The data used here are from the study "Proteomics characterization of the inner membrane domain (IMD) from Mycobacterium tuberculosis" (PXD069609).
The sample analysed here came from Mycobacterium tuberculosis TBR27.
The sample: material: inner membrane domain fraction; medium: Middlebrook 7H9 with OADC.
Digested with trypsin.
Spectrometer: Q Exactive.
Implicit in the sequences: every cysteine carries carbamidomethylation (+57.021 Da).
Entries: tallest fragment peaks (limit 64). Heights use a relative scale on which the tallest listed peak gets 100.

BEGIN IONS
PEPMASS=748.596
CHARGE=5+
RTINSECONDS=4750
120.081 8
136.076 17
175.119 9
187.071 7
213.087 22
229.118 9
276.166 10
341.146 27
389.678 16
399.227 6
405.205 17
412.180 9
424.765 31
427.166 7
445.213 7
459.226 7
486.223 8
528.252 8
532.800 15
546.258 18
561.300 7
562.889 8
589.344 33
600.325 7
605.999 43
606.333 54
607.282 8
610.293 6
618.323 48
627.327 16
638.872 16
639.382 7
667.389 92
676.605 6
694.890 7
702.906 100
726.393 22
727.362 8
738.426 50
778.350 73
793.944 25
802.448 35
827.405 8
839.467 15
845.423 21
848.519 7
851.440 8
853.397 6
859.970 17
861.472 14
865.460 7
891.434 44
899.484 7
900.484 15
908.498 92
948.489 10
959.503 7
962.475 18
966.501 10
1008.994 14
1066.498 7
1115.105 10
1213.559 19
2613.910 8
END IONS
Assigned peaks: 175.119 is y1 +R; 848.519 is y7; 424.765 is y7^2+; 532.800 is y9^2+ +TD; 589.344 is y10^2+ +I; 638.872 is y11^2+ +V; 667.389 is y12^2+ +G; 702.906 is y13^2+ +A; 738.426 is y14^2+ +A; 802.448 is y15^2+ +Q; 859.970 is y16^2+ +D; 908.498 is y17^2+ +P; 605.999 is y17^3+; 459.226 is b4; 546.258 is b5 +S; 793.944 is y15-NH3^2+; 899.484 is y17-H2O^2+; 528.252 is b5-H2O; 827.405 is b8-H2O; 187.071 is int DA; 213.087 is int PD; 341.146 is int PDQ; 399.227 is int ISPT; 412.180 is int PDQA; 445.213 is int PM[+15.9949]IS; 120.081 is immonium F; 136.076 is immonium Y; 606.333 is y17^3+ M+1; 639.382 is y11^2+ M+1
Peptide candidates:
1. TPM[+15.9949]ISPTTIYDKFPTLTPDQAAGVITDAIVHRPR (confidence 0.90)
Mods: oxidation on M3
Share of listed intensity explained: 60%
Backbone bonds with an ion: 13 of 33
Protein match: Uncharacterized oxidoreductase Rv1543 (Rv1543, P9WGS1)
Protein's organism: Mycobacterium tuberculosis
Observed mass: 3737.944 Da
Residues whose order the peaks leave open: T1-I4, P6-T17, T26-D27, A28-P33
Likely co-fragmented peptide: AWQQIVLGEADAAICGGVETR, 3+, precursor 748.71. Ions: 276.166 is y2; 405.205 is y3; 561.300 is y5; 618.323 is y6; 627.327 is b5; 726.393 is b6; 778.350 is y7; 839.467 is b7; 891.434 is y8; 962.475 is y9